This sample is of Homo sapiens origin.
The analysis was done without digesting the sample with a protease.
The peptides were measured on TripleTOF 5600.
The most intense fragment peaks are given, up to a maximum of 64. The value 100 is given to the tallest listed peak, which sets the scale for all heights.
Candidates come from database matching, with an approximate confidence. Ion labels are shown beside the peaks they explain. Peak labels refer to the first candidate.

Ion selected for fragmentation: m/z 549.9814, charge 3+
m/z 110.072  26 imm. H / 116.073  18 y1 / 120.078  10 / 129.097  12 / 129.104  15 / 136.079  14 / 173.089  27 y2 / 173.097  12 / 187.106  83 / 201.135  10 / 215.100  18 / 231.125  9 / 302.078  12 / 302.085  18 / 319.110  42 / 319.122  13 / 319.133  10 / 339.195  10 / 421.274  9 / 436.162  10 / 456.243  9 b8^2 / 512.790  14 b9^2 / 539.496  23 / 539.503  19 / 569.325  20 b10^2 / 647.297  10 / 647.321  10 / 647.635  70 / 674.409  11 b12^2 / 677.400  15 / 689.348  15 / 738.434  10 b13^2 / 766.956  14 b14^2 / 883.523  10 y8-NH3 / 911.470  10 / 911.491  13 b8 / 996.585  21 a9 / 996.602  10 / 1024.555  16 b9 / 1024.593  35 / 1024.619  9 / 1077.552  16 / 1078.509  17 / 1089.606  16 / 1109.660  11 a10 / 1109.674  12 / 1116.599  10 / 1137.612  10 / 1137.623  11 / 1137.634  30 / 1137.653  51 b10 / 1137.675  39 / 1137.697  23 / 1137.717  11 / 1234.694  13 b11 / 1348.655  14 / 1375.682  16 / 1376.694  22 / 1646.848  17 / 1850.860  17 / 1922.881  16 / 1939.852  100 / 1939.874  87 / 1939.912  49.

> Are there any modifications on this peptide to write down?
No, nothing to report.

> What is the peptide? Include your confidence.
NVHLRAGYIIPLQGP
Confidence: near certain, 99%
Also possible: none in contention

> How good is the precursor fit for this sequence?
Referenced to the computed m/z of 549.9825, the error is -2.0 ppm.